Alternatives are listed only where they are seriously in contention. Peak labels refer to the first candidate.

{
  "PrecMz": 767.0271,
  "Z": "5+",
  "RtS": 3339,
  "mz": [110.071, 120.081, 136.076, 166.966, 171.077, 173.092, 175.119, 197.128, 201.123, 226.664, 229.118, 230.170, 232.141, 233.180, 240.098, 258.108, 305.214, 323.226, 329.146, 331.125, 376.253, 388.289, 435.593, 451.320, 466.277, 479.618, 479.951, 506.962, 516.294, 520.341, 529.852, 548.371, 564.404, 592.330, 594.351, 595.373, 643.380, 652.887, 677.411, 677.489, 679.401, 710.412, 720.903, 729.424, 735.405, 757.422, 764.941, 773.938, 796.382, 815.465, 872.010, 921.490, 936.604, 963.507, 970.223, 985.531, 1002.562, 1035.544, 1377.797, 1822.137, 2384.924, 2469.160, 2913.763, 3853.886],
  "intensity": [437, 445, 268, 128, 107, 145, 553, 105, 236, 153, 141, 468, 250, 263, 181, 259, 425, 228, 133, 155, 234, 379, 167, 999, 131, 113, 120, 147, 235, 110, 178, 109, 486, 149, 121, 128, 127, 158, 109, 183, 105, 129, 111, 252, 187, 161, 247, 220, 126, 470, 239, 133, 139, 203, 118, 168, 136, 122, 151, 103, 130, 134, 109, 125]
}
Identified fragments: 175.12 y1, 815.47 y15²⁺, 110.07 immonium H, 305.21 cleaved tag, 729.42 y13²⁺, 764.94 y14²⁺, 872.01 y16²⁺, 516.29 b9³⁺, 376.25 b1, 773.94 b9²⁺, 529.85 b4²⁺, 985.53 y8-NH3, 435.59 b6³⁺, 652.89 b6²⁺, 592.33 b11³⁺, 1002.56 y8, 466.28 y4, 595.37 b5²⁺, 643.38 y11²⁺, 720.90 y13-NH3²⁺
Proposed peptide: (tmtpro)-ALK(tmtpro)HMDGGQIDGQEITATAVLAPWPRPPPR
Chance of being right: 90%
Mods: a TMTpro tag on the N-terminus and a TMTpro tag on K3 | Molecular formula: C159[13C]14H278N44[15N]4O47S | Calculated mass: 3830.0911 Da | Precursor mass error: +2.1 ppm | Protein: RNA-binding protein with serine-rich domain 1 (RNPS1, Q15287) | Residues: 219-248 | Organism: Homo sapiens | Neutral mass: 3830.099 Da

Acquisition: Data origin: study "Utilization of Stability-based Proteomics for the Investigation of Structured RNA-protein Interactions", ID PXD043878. The sample under study is from Homo sapiens. Experimental condition: strain: LNCaP; material: nuclear lysate. Enzymatic digestion was performed using trypsin. Instrument: Orbitrap Exploris 480; fragmentation: HCD.